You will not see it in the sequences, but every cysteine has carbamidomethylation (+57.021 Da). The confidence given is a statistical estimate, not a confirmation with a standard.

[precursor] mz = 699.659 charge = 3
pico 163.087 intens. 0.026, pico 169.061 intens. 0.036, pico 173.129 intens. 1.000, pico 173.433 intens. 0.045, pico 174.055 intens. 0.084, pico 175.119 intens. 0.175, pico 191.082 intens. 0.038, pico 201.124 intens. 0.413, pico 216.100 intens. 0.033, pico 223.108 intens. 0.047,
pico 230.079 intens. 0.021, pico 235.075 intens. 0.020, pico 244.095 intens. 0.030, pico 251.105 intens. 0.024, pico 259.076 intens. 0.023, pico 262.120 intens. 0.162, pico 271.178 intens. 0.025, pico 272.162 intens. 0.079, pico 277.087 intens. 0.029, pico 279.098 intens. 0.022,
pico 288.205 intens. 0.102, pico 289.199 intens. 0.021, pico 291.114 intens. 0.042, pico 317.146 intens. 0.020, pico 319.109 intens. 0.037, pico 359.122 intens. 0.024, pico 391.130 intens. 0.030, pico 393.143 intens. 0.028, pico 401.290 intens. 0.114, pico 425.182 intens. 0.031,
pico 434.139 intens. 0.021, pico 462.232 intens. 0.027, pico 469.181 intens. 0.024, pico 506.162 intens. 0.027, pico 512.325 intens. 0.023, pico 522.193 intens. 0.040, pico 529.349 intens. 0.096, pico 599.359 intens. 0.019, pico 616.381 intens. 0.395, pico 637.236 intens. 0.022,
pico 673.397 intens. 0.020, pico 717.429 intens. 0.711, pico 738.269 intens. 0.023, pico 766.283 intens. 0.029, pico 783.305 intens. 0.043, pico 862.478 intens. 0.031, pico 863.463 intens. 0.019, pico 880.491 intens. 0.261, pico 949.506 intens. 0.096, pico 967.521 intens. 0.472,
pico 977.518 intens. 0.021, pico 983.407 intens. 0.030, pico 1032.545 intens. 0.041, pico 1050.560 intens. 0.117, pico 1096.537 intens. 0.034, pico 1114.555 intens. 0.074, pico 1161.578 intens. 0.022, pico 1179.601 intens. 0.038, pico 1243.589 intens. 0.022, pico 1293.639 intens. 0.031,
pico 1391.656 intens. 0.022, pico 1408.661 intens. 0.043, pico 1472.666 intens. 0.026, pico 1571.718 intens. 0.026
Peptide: TVAW(kyn)YDNEM(ox)SYTSQLIR - good
Modified residues: oxidation to kynurenine on W4 and oxidation on M9
Monoisotopic mass: 2095.9521 Da
Share of listed intensity explained: 87%
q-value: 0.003
Neutral mass: 2095.955 Da
Order not fixed by the main ion series: T1-V2, D6-N7
Labelled peaks:
- 173.129: a2
- 175.119: y1
- 201.124: b2
- 216.100: int(SQ)
- 223.108: int(SY-28)
- 230.079: int(DN)
- 235.075: int(M(ox)S)
- 244.095: int(NE)
- 251.105: int(SY)
- 259.076: int(EM(ox)-18)
- 262.120: int(AW(kyn))
- 271.178: y2-17
- 272.162: b3
- 277.087: int(EM(ox))
- 279.098: int(YD)
- 288.205: y2
- 317.146: int(TSQ)
- 359.122: int(DNE)
- 391.130: int(NEM(ox))
- 393.143: int(YDN)
- 401.290: y3
- 425.182: int(AW(kyn)Y)
- 462.232: b4
- 512.325: y4-17
- 529.349: y4
- 599.359: y5-17
- 616.381: y5
- 717.429: y6
- 862.478: y7-18
- 863.463: y7-17
- 880.491: y7
- 949.506: y8-18
- 967.521: y8
- 983.407: b8
- 1050.560: y9-64
- 1096.537: y9-18
- 1114.555: y9
- 1179.601: y10-64
- 1243.589: y10
- 1293.639: y11-64
- 1472.666: y12

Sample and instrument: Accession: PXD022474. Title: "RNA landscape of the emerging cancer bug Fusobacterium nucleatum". The sample analysed here came from Fusobacterium nucleatum subsp. nucleatum ATCC 23726. Conditions of this sample: strain: ATCC 23726. enzyme=trypsin. Instrument and fragmentation method: Orbitrap Fusion, HCD.